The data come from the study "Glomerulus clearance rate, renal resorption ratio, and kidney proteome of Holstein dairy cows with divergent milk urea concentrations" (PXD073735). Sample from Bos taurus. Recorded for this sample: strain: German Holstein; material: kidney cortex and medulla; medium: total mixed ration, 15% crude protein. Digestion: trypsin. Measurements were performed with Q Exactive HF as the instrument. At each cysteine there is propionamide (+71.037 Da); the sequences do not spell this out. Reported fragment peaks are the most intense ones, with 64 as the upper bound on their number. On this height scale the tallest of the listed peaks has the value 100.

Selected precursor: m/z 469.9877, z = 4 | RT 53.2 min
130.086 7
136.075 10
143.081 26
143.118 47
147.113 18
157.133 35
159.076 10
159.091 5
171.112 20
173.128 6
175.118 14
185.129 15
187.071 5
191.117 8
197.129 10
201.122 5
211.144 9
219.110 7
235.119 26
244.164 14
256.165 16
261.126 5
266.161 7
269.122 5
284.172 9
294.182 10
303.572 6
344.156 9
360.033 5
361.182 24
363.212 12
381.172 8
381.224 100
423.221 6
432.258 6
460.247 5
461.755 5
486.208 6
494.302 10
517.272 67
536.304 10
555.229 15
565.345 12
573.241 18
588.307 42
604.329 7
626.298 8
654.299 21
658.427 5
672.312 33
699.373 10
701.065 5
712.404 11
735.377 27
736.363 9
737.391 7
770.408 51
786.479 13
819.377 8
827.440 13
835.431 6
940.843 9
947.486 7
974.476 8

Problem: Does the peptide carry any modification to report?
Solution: Yes (oxidation on M9 and oxidation on M11).

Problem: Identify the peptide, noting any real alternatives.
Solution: AALAGGTTM[Oxidation]IM[Oxidation]DFAIPHK
Probability: 99%

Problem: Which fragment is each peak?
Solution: 381.224 is y3; 143.081 is b2; 147.113 is y1; 256.165 is b3; 827.440 is y7; 363.212 is y3-18; 565.345 is y5; 284.172 is y2; 974.476 is y8; 191.117 is y3^2; 266.161 is y2-18; 130.086 is y1-17
Likely co-fragmented peptide: GIAYIEFK (2+), giving 171.112 is b2; 294.182 is y2; 423.221 is y3; 536.304 is y4; 699.373 is y5; 770.408 is y6